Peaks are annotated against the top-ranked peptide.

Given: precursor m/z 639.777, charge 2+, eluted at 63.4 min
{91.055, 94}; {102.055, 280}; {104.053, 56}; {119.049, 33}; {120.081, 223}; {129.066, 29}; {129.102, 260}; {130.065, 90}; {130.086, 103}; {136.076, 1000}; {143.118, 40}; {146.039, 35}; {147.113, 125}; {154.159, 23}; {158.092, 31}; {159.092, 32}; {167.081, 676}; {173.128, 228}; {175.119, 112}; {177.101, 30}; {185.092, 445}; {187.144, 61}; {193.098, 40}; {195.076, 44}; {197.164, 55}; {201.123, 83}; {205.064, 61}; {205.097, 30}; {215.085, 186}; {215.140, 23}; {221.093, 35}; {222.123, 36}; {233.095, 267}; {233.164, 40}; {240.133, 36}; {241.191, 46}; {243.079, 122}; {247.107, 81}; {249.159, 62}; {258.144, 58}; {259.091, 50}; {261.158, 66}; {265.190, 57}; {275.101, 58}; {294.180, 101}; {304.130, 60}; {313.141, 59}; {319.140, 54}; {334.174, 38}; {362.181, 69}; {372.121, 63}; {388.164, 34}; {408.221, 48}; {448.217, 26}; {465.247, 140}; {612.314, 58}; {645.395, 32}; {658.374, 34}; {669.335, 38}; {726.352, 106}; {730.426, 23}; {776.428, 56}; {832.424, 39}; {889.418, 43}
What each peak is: 147.11 = y1, 294.18 = y2, 408.22 = y3, 465.25 = y4, 612.31 = y5, 669.34 = y6, 726.35 = y7, 889.42 = y8, 129.10 = y1-H2O, 130.09 = y1-NH3, 448.22 = y4-NH3, 243.08 = b2-H2O, 372.12 = b3-H2O, 102.06 = a1, 233.10 = a2, 177.10 = internal-GF-CO, 193.10 = internal-YG-CO, 205.10 = internal-GF, 221.09 = internal-YG, 319.14 = internal-FGN, 104.05 = imm M, 120.08 = imm F, 136.08 = imm Y
Likeliest peptide: EMEYGGFGNFK
Probability: 0.99
Theoretical neutral mass: 1277.5387 Da; Matched intensity: 49%; Cleavages seen: 8 of 10; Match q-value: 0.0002; Residues the ladder does not order: E1-E3

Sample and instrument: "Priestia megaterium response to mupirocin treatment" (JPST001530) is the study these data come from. Source organism: Priestia megaterium NBRC 15308 = ATCC 14581. The study examines the expression of two isoleucyl-tRNA synthetase genes (ileS1, constitutive; ileS2, stress-induced and conferring mupirocin resistance) in Priestia megaterium. Cells were grown under control conditions and with mupirocin, and their proteomes were analysed. Proteomic analysis of Priestia megaterium cells on a Q Exactive mass spectrometer. Recorded for this sample: strain: NBRC 15308 (ATCC 14581). Digestion enzyme: trypsin. Instrument | Q Exactive.